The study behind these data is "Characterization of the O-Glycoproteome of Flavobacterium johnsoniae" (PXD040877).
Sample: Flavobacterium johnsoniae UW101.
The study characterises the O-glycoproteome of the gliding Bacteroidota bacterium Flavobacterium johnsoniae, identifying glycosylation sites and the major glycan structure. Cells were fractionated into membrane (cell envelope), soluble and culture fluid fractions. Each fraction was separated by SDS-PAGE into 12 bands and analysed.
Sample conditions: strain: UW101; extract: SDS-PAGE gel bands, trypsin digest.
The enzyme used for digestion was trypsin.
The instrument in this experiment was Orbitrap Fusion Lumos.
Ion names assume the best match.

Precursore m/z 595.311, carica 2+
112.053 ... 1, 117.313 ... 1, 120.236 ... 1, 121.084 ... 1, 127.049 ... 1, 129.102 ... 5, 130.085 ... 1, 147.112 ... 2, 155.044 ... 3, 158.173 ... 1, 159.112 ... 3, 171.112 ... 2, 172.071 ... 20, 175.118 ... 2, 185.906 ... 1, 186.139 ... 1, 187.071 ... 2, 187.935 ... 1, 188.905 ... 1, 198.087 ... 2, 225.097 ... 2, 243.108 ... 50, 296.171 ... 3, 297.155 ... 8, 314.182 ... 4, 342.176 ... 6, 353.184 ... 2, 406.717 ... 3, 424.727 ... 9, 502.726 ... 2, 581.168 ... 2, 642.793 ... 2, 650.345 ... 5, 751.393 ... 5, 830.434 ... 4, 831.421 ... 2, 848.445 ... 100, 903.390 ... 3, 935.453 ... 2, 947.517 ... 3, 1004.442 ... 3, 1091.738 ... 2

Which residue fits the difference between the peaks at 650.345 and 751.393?
The residue matching the gap of 101.048 is threonine (T), residue mass 101.048.

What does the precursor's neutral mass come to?
It comes to 1188.607 Da, via (m/z − 1.00728) × 2.

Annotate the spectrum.
* 175.118 = y1+ +R
* 650.345 = y6+
* 751.393 = y7+ +T
* 848.445 = y8+ +P
* 424.727 = y8++
* 947.517 = y9+ +V
* 172.071 = b2+ +GN
* 243.108 = b3+ +A
* 342.176 = b4+ +V
* 830.434 = y8-H2O+
* 831.421 = y8-NH3+
* 155.044 = b2-NH3+
* 225.097 = b3-H2O+
* 314.182 = a4+
* 171.112 = int. AV

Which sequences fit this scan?
1. GNAVPTTSSISR - 0.99

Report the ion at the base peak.
The m/z 848.445 peak is y8+, meaning the last 8 residues (PTTSSISR), charge 1+.

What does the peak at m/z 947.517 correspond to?
The peak at m/z 947.517 is y9+: the last 9 residues (VPTTSSISR), charge 1+.

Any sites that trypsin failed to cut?
Missed cleavages: none.